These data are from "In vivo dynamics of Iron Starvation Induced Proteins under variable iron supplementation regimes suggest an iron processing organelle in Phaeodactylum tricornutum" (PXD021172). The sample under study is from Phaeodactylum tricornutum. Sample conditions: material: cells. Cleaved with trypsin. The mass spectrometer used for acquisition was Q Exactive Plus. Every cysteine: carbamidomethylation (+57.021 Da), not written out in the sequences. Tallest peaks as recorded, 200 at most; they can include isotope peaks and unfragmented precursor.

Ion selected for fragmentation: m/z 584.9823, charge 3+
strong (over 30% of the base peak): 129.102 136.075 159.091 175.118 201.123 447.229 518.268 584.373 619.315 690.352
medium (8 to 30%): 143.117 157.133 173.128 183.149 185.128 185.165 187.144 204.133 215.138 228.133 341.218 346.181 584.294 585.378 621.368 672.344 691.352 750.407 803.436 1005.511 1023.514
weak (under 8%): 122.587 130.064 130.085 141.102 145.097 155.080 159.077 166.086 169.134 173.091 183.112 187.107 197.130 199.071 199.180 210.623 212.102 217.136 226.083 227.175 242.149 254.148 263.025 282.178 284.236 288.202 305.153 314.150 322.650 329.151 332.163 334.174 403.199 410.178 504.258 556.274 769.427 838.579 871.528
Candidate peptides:
- ISM(+15.99)LAVVGYIATATGNR, probability 99%
PTMs: oxidation on M3; Error: +0.6 ppm; Intensity explained: 57%; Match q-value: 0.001; Protein: Protein fucoxanthin chlorophyll a/c protein (PTTT1_LOCUS16897, A0A8J9S4P9); Position in protein: 75-91; Order not shown by the fragments: I1-S2, M3-V7, G8-Y9, G15-N16
Ion assignments: immonium Y at 136.075 | y(7) at 690.352 | y(6) at 619.315 | b(2) at 201.123 | y(1) at 175.118 | y(4) at 447.229 | y(5) at 518.268 | int LA at 185.128 | y(10) at 1023.514 | a(2) at 173.128 | y(3) at 346.181 | int LA-CO at 157.133 | y(10)-H2O at 1005.511 | y(7)-H2O at 672.344 | y(8) at 803.436 | y(7) iso1 at 691.352 | int M(+15.99)LA at 332.163 | b(8)-H2O at 769.427 | int AT-CO at 145.097 | int TG at 159.077 | int AT-H2O at 155.080 | int AT at 173.091 | y(3)-NH3 at 329.151 | b(2)-H2O at 183.112 | int GYI at 334.174